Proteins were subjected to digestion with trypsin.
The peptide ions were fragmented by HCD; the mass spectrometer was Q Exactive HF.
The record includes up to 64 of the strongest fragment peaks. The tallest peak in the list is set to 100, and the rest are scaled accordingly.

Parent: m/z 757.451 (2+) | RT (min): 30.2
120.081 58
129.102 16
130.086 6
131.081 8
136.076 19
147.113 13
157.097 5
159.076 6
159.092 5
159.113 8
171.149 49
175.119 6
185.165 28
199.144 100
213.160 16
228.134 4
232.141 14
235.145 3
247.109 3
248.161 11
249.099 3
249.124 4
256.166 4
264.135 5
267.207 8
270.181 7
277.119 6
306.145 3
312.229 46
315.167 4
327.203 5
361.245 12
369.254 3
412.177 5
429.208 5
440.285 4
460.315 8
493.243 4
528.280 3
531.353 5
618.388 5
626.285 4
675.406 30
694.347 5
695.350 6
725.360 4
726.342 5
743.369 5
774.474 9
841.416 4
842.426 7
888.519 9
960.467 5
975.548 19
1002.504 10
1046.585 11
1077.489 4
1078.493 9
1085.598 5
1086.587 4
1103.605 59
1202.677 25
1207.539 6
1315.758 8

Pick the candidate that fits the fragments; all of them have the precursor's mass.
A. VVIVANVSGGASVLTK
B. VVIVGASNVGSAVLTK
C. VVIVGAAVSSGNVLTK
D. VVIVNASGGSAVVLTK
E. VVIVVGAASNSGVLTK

Option B, VVIVGASNVGSAVLTK.

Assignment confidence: 0.99
Fragment annotation: 147.113: y1 +K, 248.161: y2 +T, 361.245: y3 +L, 460.315: y4 +V, 531.353: y5 +A, 618.388: y6 +S, 675.406: y7 +G, 774.474: y8 +V, 888.519: y9 +N, 975.548: y10 +S, 1046.585: y11 +A, 1103.605: y12 +G, 1202.677: y13 +V, 1315.758: y14 +I, 199.144: b2 +VV, 312.229: b3 +I, 129.102: y1-H2O, 130.086: y1-NH3, 1085.598: y12-H2O, 1086.587: y12-NH3, 171.149: a2, 131.081: int. AS-CO, 157.097: int. VG, 159.076: int. AS, 185.165: int. VI-CO, 213.160: int. VI, 228.134: int. VGA, 270.181: int. IVG, 315.167: int. VGAS